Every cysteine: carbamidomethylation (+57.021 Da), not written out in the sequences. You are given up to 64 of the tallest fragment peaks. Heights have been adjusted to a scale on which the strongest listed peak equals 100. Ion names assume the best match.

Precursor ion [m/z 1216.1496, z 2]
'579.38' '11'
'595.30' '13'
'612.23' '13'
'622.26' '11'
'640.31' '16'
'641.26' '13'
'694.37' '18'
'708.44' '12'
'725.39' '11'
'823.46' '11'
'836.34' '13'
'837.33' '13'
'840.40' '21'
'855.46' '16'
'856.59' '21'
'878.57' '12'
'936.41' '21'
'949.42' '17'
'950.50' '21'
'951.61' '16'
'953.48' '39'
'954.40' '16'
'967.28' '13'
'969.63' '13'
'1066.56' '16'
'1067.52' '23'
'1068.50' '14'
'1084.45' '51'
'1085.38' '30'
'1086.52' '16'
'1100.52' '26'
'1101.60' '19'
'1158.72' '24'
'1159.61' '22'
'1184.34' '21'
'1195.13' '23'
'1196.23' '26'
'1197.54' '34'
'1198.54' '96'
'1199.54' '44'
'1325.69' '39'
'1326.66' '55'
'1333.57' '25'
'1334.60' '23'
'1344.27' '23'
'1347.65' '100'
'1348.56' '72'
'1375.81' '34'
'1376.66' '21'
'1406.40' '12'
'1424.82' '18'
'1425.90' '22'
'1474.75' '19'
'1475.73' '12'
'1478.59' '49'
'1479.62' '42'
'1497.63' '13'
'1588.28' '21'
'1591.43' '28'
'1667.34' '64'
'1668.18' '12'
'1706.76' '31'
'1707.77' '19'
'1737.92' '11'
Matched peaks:
579.38  y5+
694.37  y6+ +D
1347.65  y12+
1478.59  y13+ +M
1706.76  y15+ +DL
612.23  b6+
725.39  b7+ +L
840.40  b8+ +D
953.48  b9+ +L
1084.45  b10+ +M
1737.92  b16+
595.30  b6-NH3+
936.41  b9-NH3+
1067.52  b10-NH3+
954.40  b9+ M+1
1068.50  b10-NH3+ M+1
1085.38  b10+ M+1
1348.56  y12+ M+1
1479.62  y13+ M+1
1707.77  y15+ M+1
Best candidate: NLEALALDLMEPEQAVDLTLPK(+8) (prob. 90%)
Elemental formula: C101[13C]6H179N23[15N]2O36S
Share of listed intensity explained: 37%
Bonds covered: 7 of 21
Organism: Homo sapiens
Measured neutral mass: 2430.285 Da

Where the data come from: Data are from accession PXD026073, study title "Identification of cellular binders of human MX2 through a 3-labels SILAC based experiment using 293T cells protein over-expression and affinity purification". Sampled organism(s): Homo sapiens. Proteins were digested with trypsin. Tandem mass spectra were obtained on LTQ Orbitrap Velos. Low-resolution MS/MS; allow 0.5 m/z on fragment masses.